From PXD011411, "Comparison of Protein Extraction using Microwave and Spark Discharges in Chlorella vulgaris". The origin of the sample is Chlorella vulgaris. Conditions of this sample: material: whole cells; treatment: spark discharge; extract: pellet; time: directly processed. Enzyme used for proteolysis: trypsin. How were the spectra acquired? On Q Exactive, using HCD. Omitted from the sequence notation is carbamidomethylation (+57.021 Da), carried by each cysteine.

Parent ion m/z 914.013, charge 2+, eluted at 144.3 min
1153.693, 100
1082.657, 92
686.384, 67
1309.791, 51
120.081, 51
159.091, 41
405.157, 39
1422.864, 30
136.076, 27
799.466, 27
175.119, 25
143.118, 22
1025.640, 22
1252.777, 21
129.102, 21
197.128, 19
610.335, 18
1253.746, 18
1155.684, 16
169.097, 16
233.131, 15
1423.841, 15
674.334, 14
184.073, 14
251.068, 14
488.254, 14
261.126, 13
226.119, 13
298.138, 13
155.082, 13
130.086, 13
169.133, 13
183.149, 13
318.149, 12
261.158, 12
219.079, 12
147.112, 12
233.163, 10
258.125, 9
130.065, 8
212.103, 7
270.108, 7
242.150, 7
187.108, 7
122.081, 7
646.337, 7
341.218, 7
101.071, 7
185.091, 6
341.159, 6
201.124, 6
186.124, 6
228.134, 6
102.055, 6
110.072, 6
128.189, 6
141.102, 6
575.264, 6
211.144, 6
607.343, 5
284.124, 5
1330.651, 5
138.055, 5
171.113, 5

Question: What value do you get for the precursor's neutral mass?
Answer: Computed: 1826.011 Da. Method: (m/z − 1.00728) × 2.

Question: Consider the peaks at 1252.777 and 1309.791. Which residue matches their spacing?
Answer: The gap is 57.014, which matches glycine (G), residue mass 57.021.

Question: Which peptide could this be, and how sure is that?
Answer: WAM[Oxidation]LGVAGIIIPAELTR (99%)

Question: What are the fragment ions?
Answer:
102.06  E immonium
141.10  int PA-CO
143.12  int LG-CO
159.09  W immonium
169.10  int PA
171.11  int LG
175.12  y1
183.15  int IP-CO
211.14  int IP
219.08  int AM[Oxidation]
228.13  int GVA
233.13  int M[Oxidation]L-CO
242.15  int AGI
258.13  b2
261.13  int M[Oxidation]L
298.14  int PAE
318.15  int M[Oxidation]LG
341.16  b3-CH4SO
341.22  int LGVA
405.16  b3
575.26  b5
610.34  b6-CH4SO
646.34  a6
674.33  b6
686.38  y6
799.47  y7
1025.64  y9
1082.66  y10
1153.69  y11
1252.78  y12
1309.79  y13
1422.86  y14

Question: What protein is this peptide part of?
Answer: Chlorophyll a-b binding protein, chloroplastic (D9Q98_001028, A0A9D4TZB8), residues 81 to 97.

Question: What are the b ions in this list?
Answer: b2, b3, b5 and b6.